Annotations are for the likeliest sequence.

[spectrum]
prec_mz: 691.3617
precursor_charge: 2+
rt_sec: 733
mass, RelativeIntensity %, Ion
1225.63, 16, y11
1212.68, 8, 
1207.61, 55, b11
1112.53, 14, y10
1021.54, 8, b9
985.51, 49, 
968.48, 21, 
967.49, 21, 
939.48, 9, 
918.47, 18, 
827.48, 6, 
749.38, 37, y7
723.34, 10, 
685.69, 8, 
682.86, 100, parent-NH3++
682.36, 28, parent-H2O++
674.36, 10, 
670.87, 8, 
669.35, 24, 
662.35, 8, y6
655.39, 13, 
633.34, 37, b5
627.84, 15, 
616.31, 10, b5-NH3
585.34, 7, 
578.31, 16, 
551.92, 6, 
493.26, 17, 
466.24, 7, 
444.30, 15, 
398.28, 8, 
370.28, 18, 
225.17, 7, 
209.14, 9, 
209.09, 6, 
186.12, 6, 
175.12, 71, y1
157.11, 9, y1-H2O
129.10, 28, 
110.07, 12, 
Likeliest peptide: RIFTDSTTVADR
Conf.: high, 99%
Chemical formula: C58H96N18O21
Precursor error: +6.6 ppm
Share of listed intensity explained: 51%
Bonds covered: 6 of 11
Protein match: Glycosyl transferase, family 1 (DEACI_0195, A0A8S0W677)
Position in protein: 136-147
Likely also present: KVGIPEAEDRIR, 2+, precursor 691.89. Ions: b4 398.28, y3 444.30, b9 939.48, y8 985.51

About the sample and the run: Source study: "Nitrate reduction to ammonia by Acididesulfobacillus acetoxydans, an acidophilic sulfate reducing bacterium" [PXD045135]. Species: Acididesulfobacillus acetoxydans. Conditions of this sample: strain: DSM 29876; material: cells; medium: anoxic basal medium with glycerol and yeast extract; time: mid-exponential phase; treatment: nitrate as electron acceptor (20 mM nitrate). The protease used was trypsin. The measurements used Orbitrap Exploris 480 as the mass spectrometer and HCD for fragmentation.